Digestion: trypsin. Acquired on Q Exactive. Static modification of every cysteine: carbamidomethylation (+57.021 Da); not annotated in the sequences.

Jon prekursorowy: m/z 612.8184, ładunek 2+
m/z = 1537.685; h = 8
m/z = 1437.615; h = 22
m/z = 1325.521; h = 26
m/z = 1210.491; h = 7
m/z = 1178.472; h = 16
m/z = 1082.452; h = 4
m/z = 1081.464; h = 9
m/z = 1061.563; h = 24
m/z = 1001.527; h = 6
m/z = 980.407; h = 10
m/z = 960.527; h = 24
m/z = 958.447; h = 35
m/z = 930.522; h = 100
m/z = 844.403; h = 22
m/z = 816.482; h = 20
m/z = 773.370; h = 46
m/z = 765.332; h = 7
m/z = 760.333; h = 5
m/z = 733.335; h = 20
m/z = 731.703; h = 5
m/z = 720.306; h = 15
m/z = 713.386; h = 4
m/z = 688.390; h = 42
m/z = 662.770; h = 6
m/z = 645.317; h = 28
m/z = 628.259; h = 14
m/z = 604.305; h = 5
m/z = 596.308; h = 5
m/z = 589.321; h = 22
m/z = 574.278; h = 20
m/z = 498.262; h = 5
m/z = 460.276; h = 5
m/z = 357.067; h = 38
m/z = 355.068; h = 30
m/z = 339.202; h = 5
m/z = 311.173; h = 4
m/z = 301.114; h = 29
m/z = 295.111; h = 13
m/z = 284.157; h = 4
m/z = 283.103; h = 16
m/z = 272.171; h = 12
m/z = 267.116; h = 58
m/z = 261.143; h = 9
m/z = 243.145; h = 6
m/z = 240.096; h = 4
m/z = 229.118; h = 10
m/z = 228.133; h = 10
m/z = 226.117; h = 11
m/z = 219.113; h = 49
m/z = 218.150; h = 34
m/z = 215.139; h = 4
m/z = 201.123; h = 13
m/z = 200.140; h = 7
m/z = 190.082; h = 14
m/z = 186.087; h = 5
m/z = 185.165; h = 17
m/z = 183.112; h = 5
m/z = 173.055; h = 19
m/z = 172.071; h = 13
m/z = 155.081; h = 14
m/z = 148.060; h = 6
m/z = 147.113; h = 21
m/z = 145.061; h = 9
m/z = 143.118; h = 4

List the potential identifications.
YMNKVELEAK (almost certain)

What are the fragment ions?
ion	m/z
y1	147.113
y2	218.150
y4	460.276
y5	589.321
y6	688.390
y7	816.482
y8	930.522
y9	1061.563
b2	295.111
y2-18	200.140
y2-17	201.123
a2	267.116
precursor-17^2	604.305

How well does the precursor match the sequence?
With a calculated m/z of 612.8183, the error comes to +0.2 ppm.